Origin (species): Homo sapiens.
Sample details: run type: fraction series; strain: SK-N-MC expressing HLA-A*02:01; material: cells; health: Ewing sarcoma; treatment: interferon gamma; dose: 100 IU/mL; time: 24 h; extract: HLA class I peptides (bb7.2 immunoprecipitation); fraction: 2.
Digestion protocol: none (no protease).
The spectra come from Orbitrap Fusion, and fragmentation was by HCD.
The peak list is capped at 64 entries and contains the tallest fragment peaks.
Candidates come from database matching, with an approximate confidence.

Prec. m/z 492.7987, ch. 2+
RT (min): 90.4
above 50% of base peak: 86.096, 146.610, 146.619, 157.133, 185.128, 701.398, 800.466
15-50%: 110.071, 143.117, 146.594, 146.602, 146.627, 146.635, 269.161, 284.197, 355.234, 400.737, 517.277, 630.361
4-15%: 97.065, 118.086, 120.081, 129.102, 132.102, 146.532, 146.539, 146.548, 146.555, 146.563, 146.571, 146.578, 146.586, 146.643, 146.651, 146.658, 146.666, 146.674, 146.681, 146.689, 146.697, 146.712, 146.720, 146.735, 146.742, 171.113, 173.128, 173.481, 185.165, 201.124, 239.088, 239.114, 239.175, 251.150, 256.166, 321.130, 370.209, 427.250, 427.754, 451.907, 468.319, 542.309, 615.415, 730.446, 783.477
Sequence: ALVAIFTHL
Estimated probability: 0.99
Modified residues: none | Calculated monoisotopic mass: 983.5804 Da | Error: +2.5 ppm | Backbone bonds with an ion: 7 of 8 | Species: Homo sapiens
Matched peaks:
- immonium L/I, 86.096
- immonium H, 110.071
- immonium F, 120.081
- y(1), 132.102
- internal VA-CO, 143.117
- a(2), 157.133
- internal VA, 171.113
- b(2), 185.128
- internal TH, 239.114
- y(2)-H2O, 251.150
- y(2), 269.161
- b(3), 284.197
- b(4), 355.234
- y(3), 370.209
- y(7)++, 400.737
- b(8)++, 427.250
- b(5), 468.319
- y(4), 517.277
- y(5), 630.361
- y(6), 701.398
- y(7), 800.466